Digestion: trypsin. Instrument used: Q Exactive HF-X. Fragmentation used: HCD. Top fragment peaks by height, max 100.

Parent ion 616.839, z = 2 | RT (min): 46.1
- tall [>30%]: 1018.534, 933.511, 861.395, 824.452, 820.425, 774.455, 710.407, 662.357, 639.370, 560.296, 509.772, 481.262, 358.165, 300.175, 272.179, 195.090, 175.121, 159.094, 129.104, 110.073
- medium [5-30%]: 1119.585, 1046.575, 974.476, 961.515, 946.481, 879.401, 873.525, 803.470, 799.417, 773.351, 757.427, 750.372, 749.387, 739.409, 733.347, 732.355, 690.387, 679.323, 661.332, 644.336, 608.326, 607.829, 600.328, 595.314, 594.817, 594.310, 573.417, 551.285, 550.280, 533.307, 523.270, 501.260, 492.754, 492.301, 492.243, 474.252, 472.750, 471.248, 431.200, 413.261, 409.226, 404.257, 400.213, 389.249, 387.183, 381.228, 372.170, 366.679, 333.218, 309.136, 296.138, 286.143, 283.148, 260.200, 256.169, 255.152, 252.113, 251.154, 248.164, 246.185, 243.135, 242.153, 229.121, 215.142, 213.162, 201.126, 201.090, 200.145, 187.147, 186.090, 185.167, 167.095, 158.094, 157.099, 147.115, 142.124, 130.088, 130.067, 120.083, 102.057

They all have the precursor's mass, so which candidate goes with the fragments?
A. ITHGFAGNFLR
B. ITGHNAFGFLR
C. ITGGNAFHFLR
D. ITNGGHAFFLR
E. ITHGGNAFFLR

Which one? B, ITGHNAFGFLR. b and y ion matches: 8 for A, 15 for B, 9 for C, 6 for D and 8 for E.

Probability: 99%
Labelled peaks: 824.452 [y7], 560.296 [y10^2], 481.262 [y8^2], 110.073 [Imm-H], 710.407 [y6], 509.772 [y9^2], 175.121 [y1], 1018.534 [y9], 639.370 [y5], 187.147 [a2], 215.142 [b2], 120.083 [Imm-F], 381.228 [a4], 608.326 [precursor-17^2], 607.829 [precursor-18^2], 492.301 [y4], 158.094 [y1-17], 551.285 [y10-18^2], 409.226 [b4], 296.138 [int(TGH)], 1119.585 [y10], 523.270 [b5], 961.515 [y8], 472.750 [y8-17^2], 501.260 [y9-17^2], 594.310 [b6], 309.136 [int(GHN)]
Likely interfering peptide: WLLASTNSNVK (2+), giving 147.115 [y1], 246.185 [y2], 300.175 [b2], 413.261 [b3], 662.357 [y6], 749.387 [y7], 820.425 [y8], 933.511 [y9]